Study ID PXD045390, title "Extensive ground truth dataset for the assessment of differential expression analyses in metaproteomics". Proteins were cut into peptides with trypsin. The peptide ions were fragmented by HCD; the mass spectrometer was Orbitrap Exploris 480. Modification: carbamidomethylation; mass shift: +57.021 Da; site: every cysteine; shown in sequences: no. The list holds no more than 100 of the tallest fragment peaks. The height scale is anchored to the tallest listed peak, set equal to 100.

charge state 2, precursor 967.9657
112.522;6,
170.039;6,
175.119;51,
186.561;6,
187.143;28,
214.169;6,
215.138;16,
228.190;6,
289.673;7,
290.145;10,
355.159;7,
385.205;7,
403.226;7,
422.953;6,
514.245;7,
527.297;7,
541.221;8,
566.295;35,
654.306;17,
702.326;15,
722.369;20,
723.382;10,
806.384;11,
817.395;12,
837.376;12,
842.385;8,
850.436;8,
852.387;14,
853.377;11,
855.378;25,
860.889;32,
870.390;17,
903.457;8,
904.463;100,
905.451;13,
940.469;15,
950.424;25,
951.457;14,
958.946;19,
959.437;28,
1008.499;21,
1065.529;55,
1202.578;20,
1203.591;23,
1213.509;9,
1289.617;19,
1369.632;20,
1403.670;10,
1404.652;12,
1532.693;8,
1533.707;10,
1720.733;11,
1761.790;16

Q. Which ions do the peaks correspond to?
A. y1 +R at 175.119, y2 +D at 290.145, y4 +YL at 566.295, y6 +GV at 722.369, y7 +Q at 850.436, y9 +GT at 1008.499, y10 +G at 1065.529, y11 +H at 1202.578, y12 +S at 1289.617, y13 +N at 1403.670, y13²⁺ at 702.326, y15²⁺ +TE at 817.395, y16²⁺ +S at 860.889, b2 +TI at 215.138, b4 +ST at 403.226, b8 at 870.390, b14 at 1369.632, b15 +Y at 1532.693, b4-H2O at 385.205, b5-H2O at 514.245, b8-H2O at 852.387, b8-NH3 at 853.377, a2 at 187.143, precursor-H2O²⁺ at 958.946, precursor-NH3²⁺ at 959.437, y11 M+1 at 1203.591, b15 M+1 at 1533.707

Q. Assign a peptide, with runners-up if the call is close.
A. TISTENSHGGTQGVYLDR - very strong